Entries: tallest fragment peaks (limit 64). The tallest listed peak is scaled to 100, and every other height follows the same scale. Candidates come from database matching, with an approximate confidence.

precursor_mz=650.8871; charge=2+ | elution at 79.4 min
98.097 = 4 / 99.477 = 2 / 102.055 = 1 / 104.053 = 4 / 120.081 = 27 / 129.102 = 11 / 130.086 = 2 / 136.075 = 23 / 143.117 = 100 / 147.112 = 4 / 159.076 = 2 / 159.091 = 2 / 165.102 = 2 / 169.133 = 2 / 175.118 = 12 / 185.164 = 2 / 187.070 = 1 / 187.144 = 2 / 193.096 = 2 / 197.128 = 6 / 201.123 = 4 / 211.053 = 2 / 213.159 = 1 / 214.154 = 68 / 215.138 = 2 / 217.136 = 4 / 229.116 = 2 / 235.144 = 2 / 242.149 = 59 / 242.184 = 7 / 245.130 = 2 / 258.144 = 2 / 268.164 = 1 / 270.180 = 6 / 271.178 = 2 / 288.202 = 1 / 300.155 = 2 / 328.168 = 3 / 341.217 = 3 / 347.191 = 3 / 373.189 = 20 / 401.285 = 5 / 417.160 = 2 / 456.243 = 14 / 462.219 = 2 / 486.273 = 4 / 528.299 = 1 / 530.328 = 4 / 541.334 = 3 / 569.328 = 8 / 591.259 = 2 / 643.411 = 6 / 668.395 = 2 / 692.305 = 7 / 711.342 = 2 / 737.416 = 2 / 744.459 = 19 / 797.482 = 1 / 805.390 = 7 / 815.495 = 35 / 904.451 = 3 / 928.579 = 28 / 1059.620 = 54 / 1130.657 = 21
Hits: {"(cam)-LAMLATLELLR": "likely, 80%"}
Interpreted peaks: [(102.055, "imm E"), (104.053, "imm M"), (143.117, "a1"), (175.118, "y1"), (187.144, "int. TL-CO"), (197.128, "int. TL-H2O"), (214.154, "a2"), (215.138, "int. TL"), (217.136, "int. ML-CO"), (242.149, "b2"), (245.130, "int. ML"), (271.178, "y2-NH3"), (288.202, "y2"), (373.189, "b3"), (401.285, "y3"), (486.273, "b4"), (530.328, "y4"), (643.411, "y5"), (744.459, "y6"), (797.482, "y7-H2O"), (815.495, "y7"), (928.579, "y8"), (1059.620, "y9"), (1130.657, "y10")]

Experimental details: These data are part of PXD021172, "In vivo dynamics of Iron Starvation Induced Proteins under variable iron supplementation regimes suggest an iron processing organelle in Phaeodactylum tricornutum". The biological source of the sample is Phaeodactylum tricornutum. Sample conditions: material: cells. Enzyme used for proteolysis: trypsin. Acquired on Q Exactive Plus.